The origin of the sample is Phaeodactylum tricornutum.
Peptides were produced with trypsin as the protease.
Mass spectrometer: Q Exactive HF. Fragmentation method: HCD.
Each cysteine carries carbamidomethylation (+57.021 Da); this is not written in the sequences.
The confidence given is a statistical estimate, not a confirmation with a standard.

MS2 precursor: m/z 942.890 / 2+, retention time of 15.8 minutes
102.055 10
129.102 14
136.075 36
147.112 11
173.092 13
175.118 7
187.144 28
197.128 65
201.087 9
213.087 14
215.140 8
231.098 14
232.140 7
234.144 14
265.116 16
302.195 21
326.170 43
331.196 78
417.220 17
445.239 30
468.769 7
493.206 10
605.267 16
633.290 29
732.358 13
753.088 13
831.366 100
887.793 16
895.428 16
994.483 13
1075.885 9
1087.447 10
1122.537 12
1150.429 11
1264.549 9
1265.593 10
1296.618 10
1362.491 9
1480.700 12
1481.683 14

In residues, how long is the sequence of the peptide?
16 residues long.

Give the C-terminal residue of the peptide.
Lysine, symbol K.

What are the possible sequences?
LTEYNNGM[+15.9949]DPECNPSK
Reliability: 99%

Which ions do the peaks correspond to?
831.366: y7
331.196: y3
197.128: b2-H2O
326.170: b3-H2O
136.075: Imm-Y
445.239: y4
187.144: a2
605.267: y5
234.144: y2
129.102: y1-H2O
213.087: DP internal
231.098: TE internal
1150.429: y10
147.112: y1
102.055: Imm-E
215.140: b2

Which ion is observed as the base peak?
The ion observed at m/z 831.366 is y7. It represents the last 7 residues (PECNPSK), charge 1+.